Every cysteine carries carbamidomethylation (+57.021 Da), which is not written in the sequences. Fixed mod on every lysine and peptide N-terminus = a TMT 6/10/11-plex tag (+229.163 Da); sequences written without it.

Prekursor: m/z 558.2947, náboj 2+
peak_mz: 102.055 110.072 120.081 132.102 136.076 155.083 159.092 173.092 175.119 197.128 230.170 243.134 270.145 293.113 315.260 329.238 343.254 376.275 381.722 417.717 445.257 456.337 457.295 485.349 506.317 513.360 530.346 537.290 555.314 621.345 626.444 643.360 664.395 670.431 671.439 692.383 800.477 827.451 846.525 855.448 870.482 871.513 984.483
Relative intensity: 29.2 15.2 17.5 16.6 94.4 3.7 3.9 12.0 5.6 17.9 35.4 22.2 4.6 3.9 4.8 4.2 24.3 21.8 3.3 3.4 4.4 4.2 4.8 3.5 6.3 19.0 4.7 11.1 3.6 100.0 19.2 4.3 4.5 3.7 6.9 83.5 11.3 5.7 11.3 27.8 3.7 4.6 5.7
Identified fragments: 132.102: y1 +L, 343.254: b1 +L, 506.317: b2 +Y, 621.345: b3 +D, 692.383: b4 +A, 855.448: b5 +Y, 984.483: b6 +E, 243.134: y2-H2O, 315.260: a1, 827.451: a5, 293.113: internal-YE, 102.055: Imm-E, 136.076: Imm-Y, 230.170: whole tag
Candidates: {"LYDAYEL": 0.98}
PTMs: only the fixed ones; Molecular formula: C50[13C]4H79N8[15N]O16; Calculated mass: 1114.5749 Da; Intensity explained: 66%; Bonds covered: 6 of 6; Protein match: Annexin A5 (Anxa5, P48036); Species: Mus musculus; Measured neutral mass: 1114.575 Da

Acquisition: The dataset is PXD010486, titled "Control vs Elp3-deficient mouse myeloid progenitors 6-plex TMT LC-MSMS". The sample under study is from Mus musculus. Conditions of this sample: material: bone marrow myeloid progenitor cells (Lineage- Sca1- Kit+); genotypes mixed: control (Elp3 floxed) and Elp3-deficient (Elp3 floxed vav-iCre), 3 each. For digestion, trypsin was used. The mass spectrometer was Q Exactive.